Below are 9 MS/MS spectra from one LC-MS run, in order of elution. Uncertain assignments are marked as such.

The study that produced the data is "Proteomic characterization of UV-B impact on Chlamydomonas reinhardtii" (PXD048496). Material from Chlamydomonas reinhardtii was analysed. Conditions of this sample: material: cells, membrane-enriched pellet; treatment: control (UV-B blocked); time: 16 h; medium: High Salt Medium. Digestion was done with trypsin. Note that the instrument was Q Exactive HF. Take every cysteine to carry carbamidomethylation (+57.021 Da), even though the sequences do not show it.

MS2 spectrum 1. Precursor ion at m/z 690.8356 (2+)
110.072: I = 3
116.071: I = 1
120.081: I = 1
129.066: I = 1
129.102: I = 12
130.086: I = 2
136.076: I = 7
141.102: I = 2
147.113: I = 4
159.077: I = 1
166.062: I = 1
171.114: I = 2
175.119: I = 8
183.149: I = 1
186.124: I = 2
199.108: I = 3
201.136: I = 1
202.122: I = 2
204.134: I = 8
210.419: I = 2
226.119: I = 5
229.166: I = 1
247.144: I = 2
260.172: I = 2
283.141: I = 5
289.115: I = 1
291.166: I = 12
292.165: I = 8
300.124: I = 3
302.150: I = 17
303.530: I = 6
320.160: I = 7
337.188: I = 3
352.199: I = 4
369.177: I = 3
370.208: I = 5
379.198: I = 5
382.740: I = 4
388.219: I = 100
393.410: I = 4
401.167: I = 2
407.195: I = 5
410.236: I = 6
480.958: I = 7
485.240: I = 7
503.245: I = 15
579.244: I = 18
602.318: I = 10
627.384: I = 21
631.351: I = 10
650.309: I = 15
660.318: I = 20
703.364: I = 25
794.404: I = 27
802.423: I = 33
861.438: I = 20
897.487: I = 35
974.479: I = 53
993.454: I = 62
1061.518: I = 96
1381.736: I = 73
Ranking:
* (+27.99)-KYSGDVTVDPSGK | 85%
Molecular formula: C59H93N15O23
Mass error: -0.2 ppm
Intensity explained: 62%
Taxon: Chlamydomonas reinhardtii
Peak labels:
m/z 147.113: y1
m/z 204.134: y2
m/z 291.166: y3
m/z 388.219: y4
m/z 503.245: y5
m/z 602.318: y6
m/z 703.364: y7
m/z 802.423: y8
m/z 974.479: y10
m/z 1061.518: y11
m/z 320.160: b2
m/z 407.195: b3
m/z 579.244: b5
m/z 993.454: b9
m/z 130.086: y1-NH3
m/z 186.124: y2-H2O
m/z 370.208: y4-H2O
m/z 485.240: y5-H2O
m/z 302.150: b2-H2O
m/z 129.102: a1
m/z 292.165: a2
m/z 379.198: a3
m/z 136.076: immonium Y

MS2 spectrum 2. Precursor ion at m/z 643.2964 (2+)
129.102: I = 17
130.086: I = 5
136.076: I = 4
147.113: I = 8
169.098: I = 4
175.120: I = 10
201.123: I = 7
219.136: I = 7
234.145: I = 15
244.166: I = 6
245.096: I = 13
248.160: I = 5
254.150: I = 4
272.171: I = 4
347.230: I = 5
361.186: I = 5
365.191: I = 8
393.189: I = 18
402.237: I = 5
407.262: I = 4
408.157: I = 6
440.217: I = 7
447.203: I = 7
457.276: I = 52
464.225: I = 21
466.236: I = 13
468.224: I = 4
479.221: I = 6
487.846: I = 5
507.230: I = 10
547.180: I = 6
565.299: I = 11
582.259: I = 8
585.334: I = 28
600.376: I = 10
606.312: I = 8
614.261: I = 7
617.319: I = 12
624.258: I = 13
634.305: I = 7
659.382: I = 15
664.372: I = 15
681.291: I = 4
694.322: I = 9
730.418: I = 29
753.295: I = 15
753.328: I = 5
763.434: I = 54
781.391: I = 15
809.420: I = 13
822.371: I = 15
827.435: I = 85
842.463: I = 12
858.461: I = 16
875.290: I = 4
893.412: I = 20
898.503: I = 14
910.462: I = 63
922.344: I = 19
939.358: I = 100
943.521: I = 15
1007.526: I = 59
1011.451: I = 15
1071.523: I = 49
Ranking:
* (+27.99)-LNHACEADISK | 85%
Molecular formula: C52H84N16O20S
Mass error: +1.1 ppm
Intensity explained: 28%
Taxon: Chlamydomonas reinhardtii
Peak labels:
m/z 147.113: y1
m/z 234.145: y2
m/z 347.230: y3
m/z 822.371: y7
m/z 893.412: y8
m/z 447.203: y8^2
m/z 393.189: b3
m/z 464.225: b4
m/z 624.258: b5
m/z 753.295: b6
m/z 939.358: b8
m/z 129.102: y1-H2O
m/z 130.086: y1-NH3
m/z 507.230: y9-NH3^2
m/z 922.344: b8-NH3
m/z 365.191: a3

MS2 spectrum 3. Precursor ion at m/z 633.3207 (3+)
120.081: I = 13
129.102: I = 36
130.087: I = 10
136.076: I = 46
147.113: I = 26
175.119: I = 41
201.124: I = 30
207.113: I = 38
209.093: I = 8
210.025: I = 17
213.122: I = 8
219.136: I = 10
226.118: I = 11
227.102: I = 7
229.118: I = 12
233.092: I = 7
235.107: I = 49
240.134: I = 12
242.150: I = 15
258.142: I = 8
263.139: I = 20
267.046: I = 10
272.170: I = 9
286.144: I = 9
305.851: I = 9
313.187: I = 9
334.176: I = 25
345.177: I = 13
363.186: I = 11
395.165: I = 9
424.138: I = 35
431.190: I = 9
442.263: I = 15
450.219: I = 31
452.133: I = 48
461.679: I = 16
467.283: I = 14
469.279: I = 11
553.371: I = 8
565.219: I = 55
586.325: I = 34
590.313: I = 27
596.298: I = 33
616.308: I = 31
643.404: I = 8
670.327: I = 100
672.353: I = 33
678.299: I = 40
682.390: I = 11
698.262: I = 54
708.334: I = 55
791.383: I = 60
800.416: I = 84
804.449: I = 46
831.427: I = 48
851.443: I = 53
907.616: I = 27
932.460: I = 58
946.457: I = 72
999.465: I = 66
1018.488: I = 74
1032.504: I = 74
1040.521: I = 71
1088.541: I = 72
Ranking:
* AYVYAVAAAADSGTPADRK as its M+1 isotope | 90%
Molecular formula: C83H129N23O28
Intensity explained: 24%
Taxon: Chlamydomonas reinhardtii
Peak labels:
m/z 147.113: y1
m/z 586.325: y5
m/z 831.427: y8
m/z 946.457: y9
m/z 1088.541: y11
m/z 235.107: b2
m/z 334.176: b3
m/z 129.102: y1-H2O
m/z 130.087: y1-NH3
m/z 207.113: a2
m/z 242.150: int. AVA
m/z 313.187: int. AVAA
m/z 136.076: immonium Y

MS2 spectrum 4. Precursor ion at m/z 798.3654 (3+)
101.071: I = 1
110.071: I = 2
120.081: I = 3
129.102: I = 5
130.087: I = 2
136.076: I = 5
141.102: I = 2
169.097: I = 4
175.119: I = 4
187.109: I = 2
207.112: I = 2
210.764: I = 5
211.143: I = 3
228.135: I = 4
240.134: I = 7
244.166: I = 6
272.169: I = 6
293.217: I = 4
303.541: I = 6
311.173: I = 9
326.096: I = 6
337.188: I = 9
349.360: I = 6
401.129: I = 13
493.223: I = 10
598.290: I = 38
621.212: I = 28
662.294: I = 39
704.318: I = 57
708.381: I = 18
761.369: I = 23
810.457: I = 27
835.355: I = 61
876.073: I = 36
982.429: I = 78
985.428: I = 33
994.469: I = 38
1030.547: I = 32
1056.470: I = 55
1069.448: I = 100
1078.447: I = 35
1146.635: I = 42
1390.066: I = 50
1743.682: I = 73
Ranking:
* VAAHYSGPSDAPAVSFMSACNPR as its M+1 isotope | 90%
Molecular formula: C102H154N30O33S2
Intensity explained: 43%
Taxon: Chlamydomonas reinhardtii
Peak labels:
m/z 175.119: y1
m/z 272.169: y2
m/z 704.318: y6
m/z 835.355: y7
m/z 982.429: y8
m/z 1069.448: y9
m/z 985.428: b10
m/z 493.223: b10^2
m/z 1056.470: b11
m/z 141.102: int. AP-CO
m/z 169.097: int. AP
m/z 187.109: int. VS
m/z 240.134: int. APA
m/z 110.071: immonium H
m/z 120.081: immonium F
m/z 136.076: immonium Y

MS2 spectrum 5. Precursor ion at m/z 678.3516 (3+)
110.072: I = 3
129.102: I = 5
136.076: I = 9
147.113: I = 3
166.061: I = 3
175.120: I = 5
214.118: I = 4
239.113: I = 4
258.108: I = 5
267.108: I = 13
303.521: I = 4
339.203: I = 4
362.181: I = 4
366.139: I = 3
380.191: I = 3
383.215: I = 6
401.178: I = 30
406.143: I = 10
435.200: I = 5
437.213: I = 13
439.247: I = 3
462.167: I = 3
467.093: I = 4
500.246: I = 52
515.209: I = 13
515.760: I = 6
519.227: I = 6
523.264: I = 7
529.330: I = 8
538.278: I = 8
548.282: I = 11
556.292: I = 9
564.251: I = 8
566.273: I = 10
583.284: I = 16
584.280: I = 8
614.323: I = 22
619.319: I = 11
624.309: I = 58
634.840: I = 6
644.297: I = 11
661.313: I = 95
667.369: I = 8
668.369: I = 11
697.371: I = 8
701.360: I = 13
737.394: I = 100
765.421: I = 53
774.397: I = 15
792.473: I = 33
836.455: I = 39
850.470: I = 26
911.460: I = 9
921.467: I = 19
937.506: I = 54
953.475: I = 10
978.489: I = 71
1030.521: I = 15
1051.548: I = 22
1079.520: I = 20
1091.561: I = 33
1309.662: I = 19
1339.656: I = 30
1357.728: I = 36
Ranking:
* (+27.99)-RTDVPKGEANSIITSFNR | 60%
* RT(+27.99)DVPKGEANSIITSFNR | 10%
These differ only in where the modification sits.
Peak labels for the leading candidate:
m/z 175.120: y1
m/z 523.264: y4
m/z 624.309: y5
m/z 737.394: y6
m/z 850.470: y7
m/z 937.506: y8
m/z 1051.548: y9
m/z 401.178: b3
m/z 500.246: b4
m/z 911.460: b8
m/z 1079.520: b10-NH3
m/z 583.284: b11-H2O^2
m/z 921.467: b17-NH3^2
m/z 258.108: int. GEA

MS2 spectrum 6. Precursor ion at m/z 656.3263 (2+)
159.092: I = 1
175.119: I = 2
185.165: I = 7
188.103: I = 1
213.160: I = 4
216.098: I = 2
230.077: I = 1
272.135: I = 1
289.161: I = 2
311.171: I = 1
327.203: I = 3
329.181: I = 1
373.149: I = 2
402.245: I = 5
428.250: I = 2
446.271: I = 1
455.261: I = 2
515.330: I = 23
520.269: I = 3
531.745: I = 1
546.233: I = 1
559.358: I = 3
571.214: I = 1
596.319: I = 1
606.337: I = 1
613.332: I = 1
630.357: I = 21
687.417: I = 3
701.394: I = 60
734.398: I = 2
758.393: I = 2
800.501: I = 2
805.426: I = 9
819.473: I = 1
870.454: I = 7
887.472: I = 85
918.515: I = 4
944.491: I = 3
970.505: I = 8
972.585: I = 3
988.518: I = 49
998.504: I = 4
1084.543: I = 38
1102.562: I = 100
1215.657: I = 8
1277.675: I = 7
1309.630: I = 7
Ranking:
* DNYLAQFVAGGR as its M+1 isotope | 65%
Peak labels:
m/z 175.119: y1
m/z 289.161: y3
m/z 606.337: y6
m/z 734.398: y7
m/z 805.426: y8
m/z 918.515: y9
m/z 230.077: b2
m/z 272.135: y3-NH3

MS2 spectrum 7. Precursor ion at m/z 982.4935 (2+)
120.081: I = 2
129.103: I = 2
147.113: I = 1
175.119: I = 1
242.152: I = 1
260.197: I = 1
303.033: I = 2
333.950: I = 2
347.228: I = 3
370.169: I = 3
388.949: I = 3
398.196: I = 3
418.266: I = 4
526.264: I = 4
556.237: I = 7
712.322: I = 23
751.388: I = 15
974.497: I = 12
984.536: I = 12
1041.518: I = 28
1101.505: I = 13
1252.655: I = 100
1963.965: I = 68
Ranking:
* (+27.99)-KPGSQGEPGSFLGFEASLK | 30%
Peak labels:
m/z 147.113: y1
m/z 260.197: y2
m/z 347.228: y3
m/z 418.266: y4
m/z 751.388: y7
m/z 1252.655: y12
m/z 526.264: b5
m/z 712.322: b7
m/z 129.103: a1
m/z 1963.965: p
m/z 370.169: int. PGSQ
m/z 556.237: int. PGSQGE
m/z 120.081: immonium F

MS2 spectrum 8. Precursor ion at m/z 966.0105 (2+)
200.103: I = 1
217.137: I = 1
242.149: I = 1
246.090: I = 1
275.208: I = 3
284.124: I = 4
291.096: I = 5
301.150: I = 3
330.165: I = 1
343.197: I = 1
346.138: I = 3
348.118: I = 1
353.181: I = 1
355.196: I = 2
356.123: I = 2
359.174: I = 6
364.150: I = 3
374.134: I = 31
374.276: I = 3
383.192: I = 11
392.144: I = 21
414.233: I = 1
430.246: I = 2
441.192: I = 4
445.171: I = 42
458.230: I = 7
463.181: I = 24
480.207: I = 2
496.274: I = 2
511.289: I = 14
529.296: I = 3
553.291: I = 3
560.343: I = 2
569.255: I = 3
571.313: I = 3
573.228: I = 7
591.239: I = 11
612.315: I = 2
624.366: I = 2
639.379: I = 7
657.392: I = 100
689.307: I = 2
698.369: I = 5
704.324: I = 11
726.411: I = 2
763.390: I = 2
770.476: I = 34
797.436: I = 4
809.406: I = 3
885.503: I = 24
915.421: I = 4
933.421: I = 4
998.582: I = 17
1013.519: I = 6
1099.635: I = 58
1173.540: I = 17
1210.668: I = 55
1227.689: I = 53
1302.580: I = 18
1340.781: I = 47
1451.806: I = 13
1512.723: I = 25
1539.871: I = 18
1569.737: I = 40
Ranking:
* (+27.99)-DFTAQIQTLDIPGEVKK | 85%
Molecular formula: C86H139N21O29
Mass error: +0.9 ppm
Intensity explained: 79%
Peak labels:
m/z 275.208: y2
m/z 374.276: y3
m/z 560.343: y5
m/z 657.392: y6
m/z 770.476: y7
m/z 885.503: y8
m/z 998.582: y9
m/z 1099.635: y10
m/z 1227.689: y11
m/z 1340.781: y12
m/z 1539.871: y14
m/z 291.096: b2
m/z 392.144: b3
m/z 463.181: b4
m/z 591.239: b5
m/z 704.324: b6
m/z 933.421: b8
m/z 639.379: y6-H2O
m/z 1210.668: y11-NH3
m/z 1451.806: y13-NH3
m/z 726.411: y13-NH3^2
m/z 374.134: b3-H2O
m/z 445.171: b4-H2O
m/z 573.228: b5-H2O
m/z 915.421: b8-H2O
m/z 364.150: a3
m/z 200.103: int. AQ
m/z 242.149: int. QI
m/z 284.124: int. PGE
m/z 301.150: int. TAQ
m/z 330.165: int. TLD
m/z 343.197: int. IQT
m/z 383.192: int. DIPG
m/z 414.233: int. TAQI
m/z 511.289: int. PGEVK

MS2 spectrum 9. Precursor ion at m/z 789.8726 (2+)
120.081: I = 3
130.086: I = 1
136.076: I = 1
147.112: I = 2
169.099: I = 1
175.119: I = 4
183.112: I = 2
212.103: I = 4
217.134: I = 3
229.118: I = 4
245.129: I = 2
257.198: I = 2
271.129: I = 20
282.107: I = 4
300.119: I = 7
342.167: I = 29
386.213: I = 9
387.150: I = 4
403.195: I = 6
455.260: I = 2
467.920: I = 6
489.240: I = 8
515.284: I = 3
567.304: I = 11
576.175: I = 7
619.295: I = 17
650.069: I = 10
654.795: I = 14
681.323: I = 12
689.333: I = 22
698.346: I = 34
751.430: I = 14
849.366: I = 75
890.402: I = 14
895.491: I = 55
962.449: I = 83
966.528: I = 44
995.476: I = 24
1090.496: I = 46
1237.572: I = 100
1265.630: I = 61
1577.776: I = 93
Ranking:
* (+27.99)-ELAFQICHEFTR | 75%
Peak labels:
m/z 175.119: y1
m/z 689.333: y5
m/z 849.366: y6
m/z 962.449: y7
m/z 1090.496: y8
m/z 1237.572: y9
m/z 619.295: y9^2
m/z 271.129: b2
m/z 342.167: b3
m/z 489.240: b4
m/z 890.402: b7
m/z 120.081: immonium F